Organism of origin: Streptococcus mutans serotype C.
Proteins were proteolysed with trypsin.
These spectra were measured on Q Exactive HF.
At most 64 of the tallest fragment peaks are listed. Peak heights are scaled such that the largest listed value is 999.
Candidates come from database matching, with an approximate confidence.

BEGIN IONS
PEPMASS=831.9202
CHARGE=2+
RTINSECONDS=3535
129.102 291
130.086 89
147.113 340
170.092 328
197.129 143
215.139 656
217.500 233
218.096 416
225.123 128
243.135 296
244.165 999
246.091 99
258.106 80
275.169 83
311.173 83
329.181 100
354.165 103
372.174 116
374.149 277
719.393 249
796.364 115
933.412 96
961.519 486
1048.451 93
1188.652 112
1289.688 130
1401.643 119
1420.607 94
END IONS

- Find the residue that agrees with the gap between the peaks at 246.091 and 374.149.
  The separation is 128.058, consistent with glutamine (Q) at residue mass 128.059.

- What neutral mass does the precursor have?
  Taking the proton mass 1.00728 off the m/z and then multiplying by 2 gives 1661.826 Da.

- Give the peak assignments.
  147.11 y1, 244.17 y2, 719.39 y7, 961.52 y9, 1188.65 y11, 1289.69 y12, 246.09 b2, 374.15 b3, 129.10 y1-H2O, 130.09 y1-NH3, 218.10 a2, 197.13 internal TI-H2O, 215.14 internal TI, 311.17 internal TNI-H2O, 329.18 internal TNI

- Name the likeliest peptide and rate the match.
  NMQTNIEISSSTIPK (almost certain)
Another precursor seems to contribute: EIELEDHFENMGAK, charge 2, m/z 831.38; its peaks: 243.14 b2, 275.17 y3, 372.17 b3, 796.36 y7, 1048.45 y9